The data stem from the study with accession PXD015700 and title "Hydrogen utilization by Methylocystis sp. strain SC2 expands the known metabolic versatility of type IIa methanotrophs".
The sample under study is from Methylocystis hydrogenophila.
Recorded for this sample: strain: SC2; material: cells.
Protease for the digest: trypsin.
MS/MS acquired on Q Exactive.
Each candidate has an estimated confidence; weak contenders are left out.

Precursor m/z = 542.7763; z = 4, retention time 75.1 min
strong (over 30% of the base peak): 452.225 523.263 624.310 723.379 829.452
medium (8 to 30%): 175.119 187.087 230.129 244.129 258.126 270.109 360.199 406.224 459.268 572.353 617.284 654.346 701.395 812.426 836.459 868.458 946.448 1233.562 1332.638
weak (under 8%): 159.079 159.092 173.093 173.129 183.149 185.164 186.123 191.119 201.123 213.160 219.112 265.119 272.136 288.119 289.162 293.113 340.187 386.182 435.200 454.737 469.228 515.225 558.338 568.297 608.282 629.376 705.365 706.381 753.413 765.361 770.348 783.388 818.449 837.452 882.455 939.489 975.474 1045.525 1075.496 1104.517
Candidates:
#1 GTEYEGKPIEEVIVTAYNR, confident, 99%
Elemental formula: C96H150N24O33; Monoisotopic mass: 2167.0797 Da; Share of listed intensity explained: 59%; Protein: Superoxide dismutase (EHO51_08555, A0A3G8M5B5); Protein positions: 45-63; Precursor neutral mass: 2167.076 Da
Annotation:
b(2): 159.079
int TA: 173.093
int VT-CO: 173.129
y(1): 175.119
int VI-CO: 185.164
int GK: 186.123
int VT: 201.123
int VI: 213.160
int EY-CO: 265.119
b(3)-H2O: 270.109
y(2)-NH3: 272.136
b(3): 288.119
y(2): 289.162
int EY: 293.113
int PIE: 340.187
y(3)-NH3: 435.200
y(3): 452.225
y(8)-H2O²⁺: 459.268
int PIEE: 469.228
y(4): 523.263
int PIEEV: 568.297
b(11)-H2O²⁺: 608.282
b(11)²⁺: 617.284
y(5): 624.310
y(6)-H2O: 705.365
y(6): 723.379
y(7)-H2O: 818.449
y(7): 836.459
b(9): 975.474
b(10): 1104.517
b(11): 1233.562
b(12): 1332.638